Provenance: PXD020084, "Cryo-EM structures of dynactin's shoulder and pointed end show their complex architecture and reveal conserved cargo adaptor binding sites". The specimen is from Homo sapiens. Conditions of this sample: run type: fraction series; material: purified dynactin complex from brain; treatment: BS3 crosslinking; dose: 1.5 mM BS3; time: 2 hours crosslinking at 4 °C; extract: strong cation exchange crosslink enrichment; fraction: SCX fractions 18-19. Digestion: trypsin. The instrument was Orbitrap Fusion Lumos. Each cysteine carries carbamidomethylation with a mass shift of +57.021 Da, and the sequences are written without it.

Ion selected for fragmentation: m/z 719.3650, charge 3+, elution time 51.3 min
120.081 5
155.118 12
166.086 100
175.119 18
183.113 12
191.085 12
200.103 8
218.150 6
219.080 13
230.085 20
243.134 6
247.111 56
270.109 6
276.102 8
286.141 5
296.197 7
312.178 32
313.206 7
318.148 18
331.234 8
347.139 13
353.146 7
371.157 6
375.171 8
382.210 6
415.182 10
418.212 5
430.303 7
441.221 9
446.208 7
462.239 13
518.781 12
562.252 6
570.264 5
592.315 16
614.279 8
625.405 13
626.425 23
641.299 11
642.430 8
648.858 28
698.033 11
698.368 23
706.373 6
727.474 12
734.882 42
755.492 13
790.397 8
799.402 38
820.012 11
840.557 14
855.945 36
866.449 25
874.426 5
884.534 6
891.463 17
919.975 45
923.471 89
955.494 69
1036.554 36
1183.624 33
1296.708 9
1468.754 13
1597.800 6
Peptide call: VM[+15.9949]AGALEGDLFIGPKAEEHR, toss-up; alternatively VM[+15.9949]AGALEGDIFIGPKAEEHR, toss-up
Precursor neutral mass: 2155.073 Da
Fragment assignments for the leading candidate:
- 175.119: y1
- 312.178: y2
- 441.221: y3
- 570.264: y4
- 641.299: y5
- 866.449: y7
- 923.471: y8
- 462.239: y8(2+)
- 1036.554: y9
- 518.781: y9(2+)
- 1183.624: y10
- 592.315: y10(2+)
- 1296.708: y11
- 648.858: y11(2+)
- 706.373: y12(2+)
- 1468.754: y13
- 734.882: y13(2+)
- 1597.800: y14
- 799.402: y14(2+)
- 855.945: y15(2+)
- 891.463: y16(2+)
- 919.975: y17(2+)
- 955.494: y18(2+)
- 247.111: b2
- 318.148: b3
- 375.171: b4
- 446.208: b5
- 790.397: y14-H2O(2+)
- 183.113: b2-CH4SO
- 382.210: b5-CH4SO
- 418.212: a5
- 698.033: prec-CH4SO(3+)
- 191.085: internal-M[+15.9949]A-CO
- 200.103: internal-AGA
- 219.080: internal-M[+15.9949]A
- 243.134: internal-LE
- 276.102: internal-M[+15.9949]AG
- 286.141: internal-GDL
- 347.139: internal-M[+15.9949]AGA
- 415.182: internal-LEGD
- 120.081: immonium F
- 698.368: prec-CH4SO(3+) isotope